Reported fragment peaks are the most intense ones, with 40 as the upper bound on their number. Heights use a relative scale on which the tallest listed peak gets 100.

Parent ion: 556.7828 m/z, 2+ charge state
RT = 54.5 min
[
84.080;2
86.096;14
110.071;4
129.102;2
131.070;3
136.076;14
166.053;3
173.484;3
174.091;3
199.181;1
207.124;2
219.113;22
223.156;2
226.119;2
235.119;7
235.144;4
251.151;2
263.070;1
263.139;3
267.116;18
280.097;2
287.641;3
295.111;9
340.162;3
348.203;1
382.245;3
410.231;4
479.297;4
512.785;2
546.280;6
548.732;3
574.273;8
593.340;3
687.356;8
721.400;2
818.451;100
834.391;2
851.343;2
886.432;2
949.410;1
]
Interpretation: YMPQNPHII
Reliability: 99%
Modifications: none
Elemental formula: C51H77N13O13S
Theoretical neutral mass: 1111.5485 Da
Precursor mass error: +2.3 ppm
Cleavages seen: 5 of 8
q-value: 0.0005
From protein: Histone-binding protein RBBP7 (RBBP7, Q16576)
Position in protein: 131-139
Species: Homo sapiens
Observed mass: 1111.551 Da
Marked peaks:
[
84.080;2 n/a
86.096;14 Imm-L/I
110.071;4 Imm-H
129.102;2 n/a
131.070;3 n/a
136.076;14 Imm-Y
166.053;3 n/a
173.484;3 n/a
174.091;3 n/a
199.181;1 n/a
207.124;2 internal-PH-CO
219.113;22 n/a
223.156;2 internal-HI-CO
226.119;2 internal-PQ
235.119;7 internal-PH
235.144;4 n/a
251.151;2 internal-HI
263.070;1 n/a
263.139;3 n/a
267.116;18 a2
280.097;2 n/a
287.641;3 n/a
295.111;9 b2
340.162;3 internal-PQN
348.203;1 internal-PHI
382.245;3 y3
410.231;4 n/a
479.297;4 y4
512.785;2 n/a
546.280;6 n/a
548.732;3 n/a
574.273;8 internal-PQNPH
593.340;3 y5
687.356;8 internal-PQNPHI
721.400;2 y6
818.451;100 y7
834.391;2 n/a
851.343;2 b7-NH3
886.432;2 n/a
949.410;1 n/a
]

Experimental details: The sample originates from Homo sapiens. Recorded for this sample: run type: fraction series; strain: SK-N-MC expressing HLA-A*02:01; material: cells; health: Ewing sarcoma; treatment: untreated; extract: HLA class I peptides (bb7.2 immunoprecipitation); fraction: 9. Digestion enzyme: none used. Acquisition was done on Orbitrap Fusion.